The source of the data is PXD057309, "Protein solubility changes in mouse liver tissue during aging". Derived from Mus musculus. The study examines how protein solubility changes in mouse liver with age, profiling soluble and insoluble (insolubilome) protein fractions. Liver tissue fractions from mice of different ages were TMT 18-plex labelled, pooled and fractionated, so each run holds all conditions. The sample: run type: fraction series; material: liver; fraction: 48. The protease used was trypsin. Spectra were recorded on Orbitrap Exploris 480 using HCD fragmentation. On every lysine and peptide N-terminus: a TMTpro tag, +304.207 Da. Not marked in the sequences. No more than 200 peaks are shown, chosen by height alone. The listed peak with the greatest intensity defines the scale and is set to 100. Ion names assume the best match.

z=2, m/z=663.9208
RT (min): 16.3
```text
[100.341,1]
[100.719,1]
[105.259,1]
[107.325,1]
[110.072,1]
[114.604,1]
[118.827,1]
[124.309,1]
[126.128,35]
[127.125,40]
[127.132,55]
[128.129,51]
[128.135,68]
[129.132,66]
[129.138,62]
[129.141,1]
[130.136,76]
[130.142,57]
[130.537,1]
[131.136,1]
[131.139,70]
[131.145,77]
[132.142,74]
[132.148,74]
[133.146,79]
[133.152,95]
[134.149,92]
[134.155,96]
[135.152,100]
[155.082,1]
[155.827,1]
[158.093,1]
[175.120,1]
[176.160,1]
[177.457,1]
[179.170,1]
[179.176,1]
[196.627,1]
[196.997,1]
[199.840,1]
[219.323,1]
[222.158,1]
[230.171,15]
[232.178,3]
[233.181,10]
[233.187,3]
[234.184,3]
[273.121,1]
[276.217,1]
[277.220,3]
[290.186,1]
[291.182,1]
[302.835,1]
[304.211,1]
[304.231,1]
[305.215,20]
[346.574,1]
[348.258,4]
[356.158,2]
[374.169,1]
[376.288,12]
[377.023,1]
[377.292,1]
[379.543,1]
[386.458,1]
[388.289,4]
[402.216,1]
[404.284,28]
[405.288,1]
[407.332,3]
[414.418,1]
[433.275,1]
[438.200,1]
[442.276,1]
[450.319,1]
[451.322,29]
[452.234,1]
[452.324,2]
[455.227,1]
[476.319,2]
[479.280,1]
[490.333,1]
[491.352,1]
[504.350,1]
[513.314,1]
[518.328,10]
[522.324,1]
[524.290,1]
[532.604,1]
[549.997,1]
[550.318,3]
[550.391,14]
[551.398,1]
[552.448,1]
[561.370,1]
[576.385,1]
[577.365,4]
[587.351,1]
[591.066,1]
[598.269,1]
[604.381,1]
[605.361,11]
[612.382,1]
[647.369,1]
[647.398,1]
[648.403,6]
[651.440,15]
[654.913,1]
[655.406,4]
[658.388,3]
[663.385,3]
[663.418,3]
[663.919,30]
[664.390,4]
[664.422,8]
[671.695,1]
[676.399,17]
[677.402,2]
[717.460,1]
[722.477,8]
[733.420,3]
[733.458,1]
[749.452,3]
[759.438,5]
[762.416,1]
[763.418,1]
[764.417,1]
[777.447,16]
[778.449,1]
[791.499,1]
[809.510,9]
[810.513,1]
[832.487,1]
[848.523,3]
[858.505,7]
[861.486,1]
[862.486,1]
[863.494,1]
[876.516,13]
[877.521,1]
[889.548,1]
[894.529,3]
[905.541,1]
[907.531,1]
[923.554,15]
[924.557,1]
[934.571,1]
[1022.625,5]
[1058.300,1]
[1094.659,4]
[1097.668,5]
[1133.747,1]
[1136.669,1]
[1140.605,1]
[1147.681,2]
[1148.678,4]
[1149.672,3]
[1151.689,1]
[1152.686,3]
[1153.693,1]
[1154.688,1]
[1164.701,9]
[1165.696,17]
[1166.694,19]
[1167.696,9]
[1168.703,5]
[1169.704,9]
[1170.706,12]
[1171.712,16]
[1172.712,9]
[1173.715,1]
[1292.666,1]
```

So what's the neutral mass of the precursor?
Computed: 1325.827 Da. Method: (m/z − 1.00728) × 2.

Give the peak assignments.
126.13 reporter
127.13 reporter
127.13 reporter
128.13 reporter
128.14 reporter
129.13 reporter
129.14 reporter
129.14 reporter
130.14 reporter
130.14 reporter
131.14 reporter
131.14 reporter
131.15 reporter
132.14 reporter
132.15 reporter
133.15 reporter
133.15 reporter
134.15 reporter
134.16 reporter
135.15 reporter
273.12 internal NSA
305.22 tag ion
374.17 internal NSAT
376.29 a1
377.29 a1 M+1
404.28 b1
405.29 b1 M+1
451.32 y1
452.32 y1 M+1
490.33 a2
518.33 b2
550.39 y2
551.40 y2 M+1
577.37 a3
587.35 b3-H2O
605.36 b3
648.40 a4
651.44 y3
654.91 precursor-H2O++
655.41 precursor-NH3++
658.39 b4-H2O
663.92 precursor++
664.42 precursor++ M+1
676.40 b4
677.40 b4 M+1
722.48 y4
749.45 a5
759.44 b5-H2O
777.45 b5
778.45 b5 M+1
791.50 y5-H2O
809.51 y5
810.51 y5 M+1
848.52 a6
858.51 b6-H2O
876.52 b6
877.52 b6 M+1
905.54 y6-H2O
923.55 y6
924.56 y6 M+1

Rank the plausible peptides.
VNSATVK, 99%